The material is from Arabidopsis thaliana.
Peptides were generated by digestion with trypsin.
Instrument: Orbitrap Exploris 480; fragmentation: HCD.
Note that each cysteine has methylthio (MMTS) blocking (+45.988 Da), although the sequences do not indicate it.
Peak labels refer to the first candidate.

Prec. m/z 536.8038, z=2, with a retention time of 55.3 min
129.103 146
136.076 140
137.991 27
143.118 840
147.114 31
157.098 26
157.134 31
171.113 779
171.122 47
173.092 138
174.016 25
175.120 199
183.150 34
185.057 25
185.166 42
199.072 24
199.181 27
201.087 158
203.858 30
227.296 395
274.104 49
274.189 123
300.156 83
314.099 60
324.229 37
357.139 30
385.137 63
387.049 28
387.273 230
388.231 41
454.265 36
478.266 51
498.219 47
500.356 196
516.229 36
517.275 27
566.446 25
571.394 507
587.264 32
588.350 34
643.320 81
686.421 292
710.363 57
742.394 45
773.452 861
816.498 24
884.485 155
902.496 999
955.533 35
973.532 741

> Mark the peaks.
175.12 y1 +R, 274.19 y2 +V, 387.27 y3 +I, 500.36 y4 +L, 571.39 y5 +A, 686.42 y6 +D, 773.45 y7 +S, 902.50 y8 +E, 973.53 y9 +A, 171.11 b2 +VA, 300.16 b3 +E, 884.49 y8-H2O, 478.27 y9-H2O^2, 143.12 a2, 173.09 int AE-CO, 201.09 int AE, 274.10 int SDA

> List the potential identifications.
VAESDALIVR
Est. probability: 99%